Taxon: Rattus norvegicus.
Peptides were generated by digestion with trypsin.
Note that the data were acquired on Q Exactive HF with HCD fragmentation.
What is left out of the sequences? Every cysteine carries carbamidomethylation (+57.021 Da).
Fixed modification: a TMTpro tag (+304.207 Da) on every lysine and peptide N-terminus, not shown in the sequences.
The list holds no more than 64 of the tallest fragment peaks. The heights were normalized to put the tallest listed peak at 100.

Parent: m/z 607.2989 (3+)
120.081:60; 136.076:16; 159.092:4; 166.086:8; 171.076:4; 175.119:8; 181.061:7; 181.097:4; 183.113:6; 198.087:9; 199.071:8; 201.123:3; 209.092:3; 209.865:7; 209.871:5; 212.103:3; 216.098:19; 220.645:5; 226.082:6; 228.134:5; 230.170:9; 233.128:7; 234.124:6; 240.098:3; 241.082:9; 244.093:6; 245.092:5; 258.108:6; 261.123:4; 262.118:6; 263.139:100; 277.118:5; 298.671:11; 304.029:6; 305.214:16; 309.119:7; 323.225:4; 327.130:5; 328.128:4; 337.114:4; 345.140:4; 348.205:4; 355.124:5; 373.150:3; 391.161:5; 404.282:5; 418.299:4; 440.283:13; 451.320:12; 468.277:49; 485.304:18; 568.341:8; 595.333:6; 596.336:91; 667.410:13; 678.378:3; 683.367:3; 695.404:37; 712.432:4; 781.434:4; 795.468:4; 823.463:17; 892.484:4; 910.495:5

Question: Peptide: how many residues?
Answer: Its length is 12 residues.

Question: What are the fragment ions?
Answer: 166.086 = y1 +F | 263.139 = y2 +P | 468.277 = b1 +Y | 596.336 = b2 +Q | 695.404 = b3 +V | 823.463 = b4 +Q | 910.495 = b5 +S | 678.378 = b3-NH3 | 892.484 = b5-H2O | 440.283 = a1 | 568.341 = a2 | 667.410 = a3 | 795.468 = a4 | 198.087 = int. QS-H2O | 216.098 = int. QS | 226.082 = int. EN-H2O | 228.134 = int. QV | 234.124 = int. NF-CO | 240.098 = int. QE-H2O | 244.093 = int. EN | 258.108 = int. QE | 262.118 = int. NF | 277.118 = int. FE | 327.130 = int. SQE-H2O | 345.140 = int. SQE | 373.150 = int. ENF-H2O | 391.161 = int. ENF | 120.081 = F immonium | 136.076 = Y immonium | 305.214 = intact tag

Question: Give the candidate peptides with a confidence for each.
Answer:
  YQVQSQENFEPF (99%)

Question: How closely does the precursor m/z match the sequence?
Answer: Error 0.0 ppm vs. calculated m/z 607.2989.

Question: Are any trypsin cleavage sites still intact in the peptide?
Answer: Missed cleavages: none.

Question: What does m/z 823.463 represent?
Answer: The ion b4 accounts for m/z 823.463: the first 4 residues (YQVQ), charge 1+.

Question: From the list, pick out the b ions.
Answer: b1, b2, b3, b4 and b5.